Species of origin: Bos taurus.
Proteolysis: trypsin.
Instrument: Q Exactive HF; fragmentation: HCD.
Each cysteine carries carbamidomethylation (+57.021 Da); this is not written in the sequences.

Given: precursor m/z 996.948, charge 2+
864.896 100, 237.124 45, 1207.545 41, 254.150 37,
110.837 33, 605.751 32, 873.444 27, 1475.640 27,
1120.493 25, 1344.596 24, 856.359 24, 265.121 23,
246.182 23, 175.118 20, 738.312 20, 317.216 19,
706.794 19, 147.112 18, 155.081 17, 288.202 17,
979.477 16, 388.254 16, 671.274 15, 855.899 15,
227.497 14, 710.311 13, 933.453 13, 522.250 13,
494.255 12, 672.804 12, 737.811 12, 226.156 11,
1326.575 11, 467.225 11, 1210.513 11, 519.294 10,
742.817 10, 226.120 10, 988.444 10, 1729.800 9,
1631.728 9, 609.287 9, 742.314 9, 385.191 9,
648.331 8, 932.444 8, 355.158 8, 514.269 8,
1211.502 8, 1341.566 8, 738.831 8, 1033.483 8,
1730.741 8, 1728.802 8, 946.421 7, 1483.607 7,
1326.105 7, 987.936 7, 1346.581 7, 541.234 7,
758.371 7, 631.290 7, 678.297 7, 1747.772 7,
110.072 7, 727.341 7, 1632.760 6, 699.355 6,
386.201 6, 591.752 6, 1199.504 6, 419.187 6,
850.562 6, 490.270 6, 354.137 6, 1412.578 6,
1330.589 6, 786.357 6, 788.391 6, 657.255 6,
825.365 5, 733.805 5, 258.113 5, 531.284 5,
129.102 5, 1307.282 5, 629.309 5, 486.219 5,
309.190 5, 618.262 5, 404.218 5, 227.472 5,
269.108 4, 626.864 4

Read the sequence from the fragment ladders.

Precursor neutral mass is 1991.881 Da (m/z 996.948, charge state 2+).

For the y series, read from the C-terminus and start from water plus a proton (19.018):
y1 147.112: +128.094 = K
y2 246.182: +99.070 = V
y3 317.216: +71.034 = A
y4 388.254: +71.038 = A
y5 519.294: +131.040 = M
y6 648.331: +129.037 = E
y8 873.444: +225.113 = possibly P + Q
y9 1033.483: +160.039 = C(+57.02)
y11 1207.545: +174.062 = a mass that would fit S + S
y12 1344.596: +137.051 = H
y13 1475.640: +131.044 = M
y? 1631.728: +156.088 = possibly R, or G + V
Intact peptide (MH+) less the final y ion: 361.16 = residues not identified by this step

Here is the b series, read from the N-terminus and starting from a proton (1.007):
b2 265.121: +264.114 = possibly T + Y
b4 419.187: +154.066 = possibly G + P
b? 786.357: +367.170 = residues not identified by this step

From b 265.121, y 1631.728 and the neutral mass: 97.05 = P
From b 419.187, y 1631.728 and the neutral mass: 57.02 = G
From b 419.187, y 1475.640 and the neutral mass: 99.07 = V

Together the steps give <gap 264.114>PGVMH<gap 174.062>C<gap 225.113>EMAAVK, with each open stretch written as its mass.

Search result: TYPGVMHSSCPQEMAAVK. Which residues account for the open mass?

TY accounts for the 264.114 gap (calc. 264.111).
SS accounts for the 174.062 gap (calc. 174.064).
PQ accounts for the 225.113 gap (calc. 225.111).
Peptide mass: 1991.890 Da (calculated).

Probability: 99%
Labelled peaks:
y16++	864.90
a2	237.12
y11	1207.55
internal-PGV	254.15
y8	873.44
y13	1475.64
y10	1120.49
y12	1344.60
b2	265.12
y2	246.18
y13++	738.31
y3	317.22
y1	147.11
internal-PG	155.08
y4	388.25
y16-H2O++	855.90
internal-PGVMH	522.25
y12++	672.80
b13++	737.81
y12-H2O	1326.58
y5	519.29
p-NH3++	988.44
y16 13C	1729.80
y15	1631.73
internal-PGVM	385.19
y6	648.33
internal-PQE	355.16
y9	1033.48
y16	1728.80
y17++	946.42
p-H2O++	987.94
b6-H2O	631.29
imm(H)	110.07
b11-H2O	1199.50
b4	419.19
b7	786.36
y1-H2O	129.10
internal-MH	269.11